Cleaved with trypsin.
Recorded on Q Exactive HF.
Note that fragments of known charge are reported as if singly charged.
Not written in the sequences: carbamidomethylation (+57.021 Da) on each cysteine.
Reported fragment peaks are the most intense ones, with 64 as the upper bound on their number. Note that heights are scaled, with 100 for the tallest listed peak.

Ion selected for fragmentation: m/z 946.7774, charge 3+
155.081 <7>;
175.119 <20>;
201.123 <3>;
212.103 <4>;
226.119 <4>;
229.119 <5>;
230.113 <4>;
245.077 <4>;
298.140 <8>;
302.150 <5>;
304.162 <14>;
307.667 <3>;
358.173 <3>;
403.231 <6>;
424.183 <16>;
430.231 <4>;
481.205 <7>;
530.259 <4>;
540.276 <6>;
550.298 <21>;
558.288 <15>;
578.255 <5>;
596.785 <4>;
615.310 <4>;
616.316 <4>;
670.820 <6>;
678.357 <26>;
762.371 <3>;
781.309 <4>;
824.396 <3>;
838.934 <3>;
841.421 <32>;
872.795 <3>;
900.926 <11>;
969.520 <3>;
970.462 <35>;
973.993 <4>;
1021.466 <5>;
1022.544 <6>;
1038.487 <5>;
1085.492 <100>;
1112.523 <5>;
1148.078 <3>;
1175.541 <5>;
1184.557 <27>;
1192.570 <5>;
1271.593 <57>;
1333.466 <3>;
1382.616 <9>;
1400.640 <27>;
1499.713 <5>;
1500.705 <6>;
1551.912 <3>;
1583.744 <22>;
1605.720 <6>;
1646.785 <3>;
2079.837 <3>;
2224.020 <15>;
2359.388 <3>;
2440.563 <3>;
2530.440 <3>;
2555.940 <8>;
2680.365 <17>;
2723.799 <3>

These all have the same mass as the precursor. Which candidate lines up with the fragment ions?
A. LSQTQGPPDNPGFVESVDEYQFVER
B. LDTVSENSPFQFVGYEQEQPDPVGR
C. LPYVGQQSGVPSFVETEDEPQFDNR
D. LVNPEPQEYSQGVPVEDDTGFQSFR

Result: A, LSQTQGPPDNPGFVESVDEYQFVER. Matched fragment ions of the b and y series: 22 for A, 2 for B, 1 for C and 1 for D.

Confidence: very strong
Peak assignments: int(GP) = 155.08; y1 = 175.12; b2 = 201.12; int(NP) = 212.10; int(VE) = 229.12; int(QT) = 230.11; int(DE) = 245.08; int(PGF) = 302.15; y2 = 304.16; int(QTQ) = 358.17; y3 = 403.23; int(PPDN) = 424.18; b4 = 430.23; int(PDNPG) = 481.21; int(PGFVE) = 530.26; b5-H2O = 540.28; y4 = 550.30; b5 = 558.29; int(PPDNPG) = 578.26; b6 = 615.31; y5 = 678.36; y6-NH3 = 824.40; y6 = 841.42; y15^2 = 900.93; y7 = 970.46; b10-NH3 = 1021.47; b10 = 1038.49; y8 = 1085.49; y19^2 = 1112.52; b12-NH3 = 1175.54; y9 = 1184.56; b12 = 1192.57; y10 = 1271.59; y11-H2O = 1382.62; y11 = 1400.64; y12 = 1499.71; y12+i = 1500.71; y13 = 1646.79; y19 = 2224.02